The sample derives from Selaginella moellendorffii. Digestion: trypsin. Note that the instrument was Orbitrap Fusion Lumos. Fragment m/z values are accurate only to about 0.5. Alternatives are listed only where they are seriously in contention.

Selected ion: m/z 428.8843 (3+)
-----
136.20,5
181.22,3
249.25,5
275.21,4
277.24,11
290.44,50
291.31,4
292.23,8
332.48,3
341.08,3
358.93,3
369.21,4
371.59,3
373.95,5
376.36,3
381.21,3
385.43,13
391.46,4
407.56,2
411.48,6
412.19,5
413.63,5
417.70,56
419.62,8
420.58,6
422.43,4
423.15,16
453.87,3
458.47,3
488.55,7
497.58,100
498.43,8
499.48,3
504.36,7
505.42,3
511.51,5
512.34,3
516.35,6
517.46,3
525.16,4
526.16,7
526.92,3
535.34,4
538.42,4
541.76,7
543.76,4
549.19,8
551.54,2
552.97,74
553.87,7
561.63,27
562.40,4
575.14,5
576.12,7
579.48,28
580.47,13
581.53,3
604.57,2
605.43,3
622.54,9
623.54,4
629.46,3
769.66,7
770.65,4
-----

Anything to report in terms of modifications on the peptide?
No, none.

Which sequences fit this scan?
YQSHFSQFIK (prob. 0.99)

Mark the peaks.
* 292.23 = b2
* 385.43 = y6++
* 423.15 = precursor-H2O+++
* 497.58 = y8++
* 516.35 = b4
* 561.63 = y9++
* 622.54 = y5
* 623.54 = y5 M+1
* 769.66 = y6
* 770.65 = y6 M+1

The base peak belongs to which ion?
m/z 497.58 is y8++: the last 8 residues (SHFSQFIK), charge 2+.

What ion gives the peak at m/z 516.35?
The signal at m/z 516.35 is annotated b4: the first 4 residues (YQSH), charge 1+.

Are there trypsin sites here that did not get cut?
No site was missed.

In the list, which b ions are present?
b2 and b4.